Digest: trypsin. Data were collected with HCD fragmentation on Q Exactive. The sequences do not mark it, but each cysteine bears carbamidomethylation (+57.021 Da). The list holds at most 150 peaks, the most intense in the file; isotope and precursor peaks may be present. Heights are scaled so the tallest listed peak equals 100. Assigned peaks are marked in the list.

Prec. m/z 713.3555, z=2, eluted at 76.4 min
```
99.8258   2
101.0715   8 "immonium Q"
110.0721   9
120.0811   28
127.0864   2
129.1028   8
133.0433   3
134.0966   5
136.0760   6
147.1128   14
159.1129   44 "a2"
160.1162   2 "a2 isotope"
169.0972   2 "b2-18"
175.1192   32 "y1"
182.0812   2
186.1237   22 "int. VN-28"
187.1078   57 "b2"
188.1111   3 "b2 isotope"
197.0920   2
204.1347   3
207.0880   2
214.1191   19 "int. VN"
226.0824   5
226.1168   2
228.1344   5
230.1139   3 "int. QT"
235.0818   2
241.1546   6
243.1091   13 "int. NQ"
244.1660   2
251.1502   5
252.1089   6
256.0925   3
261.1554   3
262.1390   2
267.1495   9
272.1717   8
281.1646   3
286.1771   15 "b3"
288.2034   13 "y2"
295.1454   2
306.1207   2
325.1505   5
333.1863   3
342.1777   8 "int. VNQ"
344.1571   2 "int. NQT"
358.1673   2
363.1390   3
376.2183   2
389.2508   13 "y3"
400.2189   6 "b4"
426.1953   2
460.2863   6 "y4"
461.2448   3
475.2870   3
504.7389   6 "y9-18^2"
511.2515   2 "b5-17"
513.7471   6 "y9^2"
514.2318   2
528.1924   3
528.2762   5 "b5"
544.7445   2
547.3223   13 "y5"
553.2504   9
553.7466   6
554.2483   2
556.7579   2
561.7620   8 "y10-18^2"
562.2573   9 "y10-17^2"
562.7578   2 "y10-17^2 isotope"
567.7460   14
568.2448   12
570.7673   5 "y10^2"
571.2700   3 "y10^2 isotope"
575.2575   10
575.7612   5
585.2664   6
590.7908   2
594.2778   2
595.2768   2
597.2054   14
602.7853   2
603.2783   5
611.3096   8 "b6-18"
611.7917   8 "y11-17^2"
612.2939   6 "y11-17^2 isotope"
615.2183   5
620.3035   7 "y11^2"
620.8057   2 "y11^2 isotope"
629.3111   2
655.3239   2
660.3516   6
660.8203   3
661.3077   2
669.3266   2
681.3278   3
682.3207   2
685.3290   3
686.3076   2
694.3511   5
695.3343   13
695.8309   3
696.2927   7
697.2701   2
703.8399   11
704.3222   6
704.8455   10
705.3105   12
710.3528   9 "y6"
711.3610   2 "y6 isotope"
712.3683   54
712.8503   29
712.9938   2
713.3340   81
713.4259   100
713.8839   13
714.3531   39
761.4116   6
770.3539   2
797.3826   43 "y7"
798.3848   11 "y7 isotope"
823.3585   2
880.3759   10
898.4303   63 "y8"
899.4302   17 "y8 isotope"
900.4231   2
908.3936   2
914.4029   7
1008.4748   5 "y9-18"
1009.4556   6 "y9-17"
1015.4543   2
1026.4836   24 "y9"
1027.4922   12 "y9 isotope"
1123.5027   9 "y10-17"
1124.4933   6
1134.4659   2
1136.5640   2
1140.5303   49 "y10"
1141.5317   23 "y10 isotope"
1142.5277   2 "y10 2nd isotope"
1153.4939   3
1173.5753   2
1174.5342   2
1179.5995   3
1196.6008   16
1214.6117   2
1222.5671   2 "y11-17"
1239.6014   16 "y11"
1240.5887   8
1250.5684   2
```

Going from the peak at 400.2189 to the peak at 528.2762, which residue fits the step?
With a residue mass of 128.0586, glutamine (Q) matches the gap of 128.0573.

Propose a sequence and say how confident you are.
SVVNQTSM(+31.99)SATIR, probability 90%

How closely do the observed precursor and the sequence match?
Referenced to the computed m/z of 713.3537, the error is +2.5 ppm.

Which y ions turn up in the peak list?
y1, y2, y3, y4, y5, y6, y7, y8, y9, y10 and y11.

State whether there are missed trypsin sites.
The peptide contains none.